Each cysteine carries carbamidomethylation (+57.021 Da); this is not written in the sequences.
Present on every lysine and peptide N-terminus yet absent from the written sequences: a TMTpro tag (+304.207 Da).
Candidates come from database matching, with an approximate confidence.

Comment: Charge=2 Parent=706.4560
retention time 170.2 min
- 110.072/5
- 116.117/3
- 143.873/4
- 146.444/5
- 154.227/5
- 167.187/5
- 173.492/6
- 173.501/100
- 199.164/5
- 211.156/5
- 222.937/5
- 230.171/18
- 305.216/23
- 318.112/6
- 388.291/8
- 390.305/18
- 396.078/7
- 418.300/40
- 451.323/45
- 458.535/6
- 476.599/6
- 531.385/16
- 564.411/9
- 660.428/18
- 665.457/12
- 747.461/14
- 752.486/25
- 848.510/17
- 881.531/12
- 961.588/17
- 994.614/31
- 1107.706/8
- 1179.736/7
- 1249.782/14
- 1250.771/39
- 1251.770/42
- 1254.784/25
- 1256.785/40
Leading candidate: ILESTLK (prob. 99%)
Modified residues: only the fixed ones; Intensity explained: 44%; Bonds covered: 6 of 6; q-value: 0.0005; Species: Bos taurus; Precursor neutral mass: 1410.897 Da
What each peak is: 305.22: whole tag, 390.31: a_1, 418.30: b_1, 451.32: y_1, 531.39: b_2, 564.41: y_2, 660.43: b_3, 665.46: y_3, 747.46: b_4, 752.49: y_4, 848.51: b_5, 881.53: y_5, 961.59: b_6, 994.61: y_6

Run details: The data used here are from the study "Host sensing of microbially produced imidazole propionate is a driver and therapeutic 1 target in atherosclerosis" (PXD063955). The sample was taken from Mus musculus. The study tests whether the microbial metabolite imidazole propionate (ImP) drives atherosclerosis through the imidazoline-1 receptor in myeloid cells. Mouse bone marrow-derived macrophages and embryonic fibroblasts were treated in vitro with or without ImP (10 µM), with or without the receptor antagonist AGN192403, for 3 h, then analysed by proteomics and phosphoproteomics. The proteins underwent trypsin digestion. The mass spectrometer used was Orbitrap Fusion, with HCD as the fragmentation method.